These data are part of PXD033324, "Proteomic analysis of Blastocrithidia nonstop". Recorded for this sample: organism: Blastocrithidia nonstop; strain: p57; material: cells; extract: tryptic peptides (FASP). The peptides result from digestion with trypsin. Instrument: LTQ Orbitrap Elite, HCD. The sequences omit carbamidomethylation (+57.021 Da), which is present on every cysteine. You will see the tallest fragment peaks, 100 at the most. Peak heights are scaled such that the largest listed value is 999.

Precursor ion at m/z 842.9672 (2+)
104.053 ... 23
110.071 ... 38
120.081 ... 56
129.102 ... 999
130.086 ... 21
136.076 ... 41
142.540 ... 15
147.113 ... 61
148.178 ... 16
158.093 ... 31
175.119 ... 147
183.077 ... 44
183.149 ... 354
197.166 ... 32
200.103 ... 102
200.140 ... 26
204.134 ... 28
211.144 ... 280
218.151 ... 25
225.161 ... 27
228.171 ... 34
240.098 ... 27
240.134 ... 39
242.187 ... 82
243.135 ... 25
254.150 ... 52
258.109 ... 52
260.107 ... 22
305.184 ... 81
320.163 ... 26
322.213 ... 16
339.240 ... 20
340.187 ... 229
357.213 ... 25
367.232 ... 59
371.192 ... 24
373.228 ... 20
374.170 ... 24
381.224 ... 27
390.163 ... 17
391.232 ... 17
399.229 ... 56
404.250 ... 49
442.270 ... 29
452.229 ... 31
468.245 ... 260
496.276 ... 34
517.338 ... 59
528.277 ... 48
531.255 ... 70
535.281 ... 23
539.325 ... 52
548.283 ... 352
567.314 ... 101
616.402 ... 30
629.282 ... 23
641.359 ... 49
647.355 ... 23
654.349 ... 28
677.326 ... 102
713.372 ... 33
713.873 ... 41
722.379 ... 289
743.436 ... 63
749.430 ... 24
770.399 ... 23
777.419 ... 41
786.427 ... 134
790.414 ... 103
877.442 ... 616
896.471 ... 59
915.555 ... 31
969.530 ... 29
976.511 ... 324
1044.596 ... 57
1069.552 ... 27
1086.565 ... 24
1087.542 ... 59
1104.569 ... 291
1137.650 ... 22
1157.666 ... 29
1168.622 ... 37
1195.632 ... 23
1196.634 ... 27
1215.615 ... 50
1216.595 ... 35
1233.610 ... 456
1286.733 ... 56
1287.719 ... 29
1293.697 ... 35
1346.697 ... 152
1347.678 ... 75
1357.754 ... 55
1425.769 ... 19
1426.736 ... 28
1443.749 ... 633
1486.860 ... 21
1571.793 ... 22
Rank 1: LKPLEQVSLEPFER
Certainty: 99%
Formula: C77H125N19O23; Theoretical neutral mass: 1683.9196 Da; Precursor mass error: +0.2 ppm; Matched intensity: 64%; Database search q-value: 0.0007; Observed mass: 1683.920 Da; Residues the ladder does not order: P11-E13
Labelled peaks:
imm F	120.081
y1-NH3	158.093
y1	175.119
int. PL-CO	183.149
int. PL	211.144
b2-NH3	225.161
int. EQ-H2O	240.098
b2	242.187
int. LE	243.135
int. EQ	258.109
b3-NH3	322.213
b3	339.240
int. PLE	340.187
int. LEQ	371.192
int. EPF	374.170
int. PLEQ	468.245
y4-NH3	531.255
y4	548.283
int. PLEQV	567.314
int. PLEQVS	654.349
y5	677.326
y12-H2O²⁺	713.372
y12-H2O²⁺+i	713.873
y12²⁺	722.379
y13-H2O²⁺	777.419
y13²⁺	786.427
y6	790.414
y7	877.442
y8	976.511
y9-H2O	1086.565
y9-NH3	1087.542
y9	1104.569
b10	1137.650
y10-NH3	1216.595
y10	1233.610
y11	1346.697
y12-NH3	1426.736
y12	1443.749